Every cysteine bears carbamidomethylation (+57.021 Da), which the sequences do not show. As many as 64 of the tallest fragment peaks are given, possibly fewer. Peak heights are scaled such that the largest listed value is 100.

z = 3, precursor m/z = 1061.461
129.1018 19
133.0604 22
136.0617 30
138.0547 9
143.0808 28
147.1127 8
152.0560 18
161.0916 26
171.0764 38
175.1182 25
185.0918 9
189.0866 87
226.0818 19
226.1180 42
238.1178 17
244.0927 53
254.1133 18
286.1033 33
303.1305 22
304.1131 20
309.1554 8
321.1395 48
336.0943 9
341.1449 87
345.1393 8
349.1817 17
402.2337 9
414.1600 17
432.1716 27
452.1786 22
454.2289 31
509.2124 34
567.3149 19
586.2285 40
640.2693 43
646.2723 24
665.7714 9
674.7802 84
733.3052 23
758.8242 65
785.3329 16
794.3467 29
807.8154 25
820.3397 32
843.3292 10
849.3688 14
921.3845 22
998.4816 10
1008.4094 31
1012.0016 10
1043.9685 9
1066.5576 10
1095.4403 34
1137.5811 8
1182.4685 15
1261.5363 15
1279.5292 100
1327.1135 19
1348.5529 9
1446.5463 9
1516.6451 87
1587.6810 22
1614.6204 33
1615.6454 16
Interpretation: STDQPQDLLGNSLQAPAS(ph)PSSSTSSHCSSR, high
Explained intensity: 76%
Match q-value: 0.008
Source protein: PALM2-AKAP2 fusion protein (Pakap, O54931)
Position in protein: 331-360
Cleavage: one end was not made by the enzyme
Stretches of unproven order: S1-T2, P5-L9, G10-Q14, P16-A17
Fragment ions: {"y12": 1279.5292, "internal DQP": 341.1449, "b2": 189.0866, "y15-H3PO4": 1516.6451, "y13-H3PO4++": 674.7802, "y15-H3PO4++": 758.8242, "internal DQ": 244.0927, "y12++": 640.2693, "internal QP": 226.1180, "b2-H2O": 171.0764, "y10": 1095.4403, "y4": 509.2124, "b3-H2O": 286.1033, "y15": 1614.6204, "y7": 820.3397, "internal PQDL": 454.2289, "y9": 1008.4094, "y16-H3PO4++": 794.3467, "b4": 432.1716, "a2": 161.0916, "y1": 175.1182, "y15++": 807.8154, "y5": 646.2723, "y6": 733.3052, "y16-H3PO4": 1587.6810, "y8": 921.3845, "b3": 304.1131, "internal PQDLL": 567.3149, "y26-H3PO4++": 1327.1135, "b4-H2O": 414.1600, "y3": 349.1817, "y11": 1182.4685, "y12-H2O": 1261.5363, "y16++": 843.3292, "b9": 998.4816, "internal PAS(ph)": 336.0943, "y21-H3PO4++": 1043.9685, "y13-H3PO4": 1348.5529, "y13": 1446.5463, "internal PS": 185.0918, "internal TDQ": 345.1393}

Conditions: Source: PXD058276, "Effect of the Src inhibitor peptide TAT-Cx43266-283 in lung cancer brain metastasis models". The biological material was derived from Mus musculus. Conditions of this sample: extract: phosphopeptides (titanium dioxide enrichment). Peptides were generated by digestion with trypsin. MS used: Q Exactive.